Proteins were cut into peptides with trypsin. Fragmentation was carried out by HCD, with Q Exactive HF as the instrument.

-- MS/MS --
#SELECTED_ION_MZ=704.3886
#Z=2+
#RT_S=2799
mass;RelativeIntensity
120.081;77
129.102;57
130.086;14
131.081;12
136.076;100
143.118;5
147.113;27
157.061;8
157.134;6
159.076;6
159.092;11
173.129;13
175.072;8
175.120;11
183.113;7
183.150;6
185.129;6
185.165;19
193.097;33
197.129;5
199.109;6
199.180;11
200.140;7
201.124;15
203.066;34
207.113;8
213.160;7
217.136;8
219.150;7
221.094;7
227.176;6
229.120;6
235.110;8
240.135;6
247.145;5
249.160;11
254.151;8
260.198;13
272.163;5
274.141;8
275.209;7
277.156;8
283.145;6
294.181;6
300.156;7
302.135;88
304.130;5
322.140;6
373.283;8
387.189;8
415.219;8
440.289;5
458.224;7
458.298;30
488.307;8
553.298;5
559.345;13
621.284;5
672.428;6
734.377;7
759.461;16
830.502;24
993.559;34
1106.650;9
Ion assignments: y1+ +K = 147.11, y2+ +L = 260.20, y3+ +L = 373.28, y4+ +D = 488.31, y5+ +A = 559.35, y6+ +L = 672.43, y7+ +S = 759.46, y8+ +A = 830.50, y9+ +Y = 993.56, y10+ +I = 1106.65, b2+ +SD = 203.07, b3+ +V = 302.14, b4+ +I = 415.22, y1-H2O+ = 129.10, y1-NH3+ = 130.09, a2+ = 175.07, a3+ = 274.14, internal AS-CO = 131.08, internal LA-CO = 157.13, internal AS = 159.08, internal SL-CO = 173.13, internal SL-H2O = 183.11, internal LA = 185.13, internal VI-CO = 185.17, internal LL-CO = 199.18, internal SL = 201.12, internal YA-CO = 207.11, internal VI = 213.16, internal LL = 227.18, internal DL = 229.12, internal YA = 235.11, internal IY-CO = 249.16, internal ASL-H2O = 254.15, internal ASL = 272.16, internal IY = 277.16, internal LAD = 300.16, internal YAS-H2O = 304.13, internal YAS = 322.14, internal SLAD = 387.19, Y immonium = 136.08
Possible identities:
* SDVIYASLADLLK (confidence 99%)
Mods: none
Formula: C64H106N14O21
Precursor mass error: -2.2 ppm
Explained intensity: 70%
Backbone bonds with an ion: 11 of 12
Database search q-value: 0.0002
Measured neutral mass: 1406.763 Da